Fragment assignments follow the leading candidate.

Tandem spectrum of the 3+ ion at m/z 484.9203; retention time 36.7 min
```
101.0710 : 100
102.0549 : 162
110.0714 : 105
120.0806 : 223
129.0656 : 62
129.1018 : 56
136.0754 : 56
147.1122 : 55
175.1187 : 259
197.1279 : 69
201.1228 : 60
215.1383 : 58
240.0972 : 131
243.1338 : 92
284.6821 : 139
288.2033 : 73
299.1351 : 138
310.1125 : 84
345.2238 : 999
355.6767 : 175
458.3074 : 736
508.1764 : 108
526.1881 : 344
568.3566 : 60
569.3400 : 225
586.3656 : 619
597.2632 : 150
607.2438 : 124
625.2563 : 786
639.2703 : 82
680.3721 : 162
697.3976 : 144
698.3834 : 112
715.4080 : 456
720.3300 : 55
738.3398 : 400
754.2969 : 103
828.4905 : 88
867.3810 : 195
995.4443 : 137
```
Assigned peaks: 101.0710 is Imm-Q, 102.0549 is Imm-E, 110.0714 is Imm-H, 175.1187 is y_1, 215.1383 is int. LE-28, 243.1338 is int. LE, 288.2033 is y_2, 310.1125 is b_3, 345.2238 is y_3, 458.3074 is y_4, 508.1764 is b_5-18, 526.1881 is b_5, 569.3400 is y_5-17, 586.3656 is y_5, 597.2632 is a_6, 607.2438 is b_6-18, 625.2563 is b_6, 697.3976 is y_6-18, 715.4080 is y_6, 720.3300 is b_7-18, 738.3398 is b_7, 828.4905 is y_7, 867.3810 is b_8, 995.4443 is b_9
Candidate: GDHSEVLEQLGLR
Estimated probability: 0.99
Elemental formula: C61H101N19O22
Calculated mass: 1451.7369 Da
Precursor mass error: +1.5 ppm
Bonds covered: 9 of 12
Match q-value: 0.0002
Measured neutral mass: 1451.739 Da
Residues the ladder does not order: G1-H3, S4-E5

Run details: Spectra were recorded on Orbitrap Fusion ETD using HCD fragmentation. Origin: chemical peptide synthesis.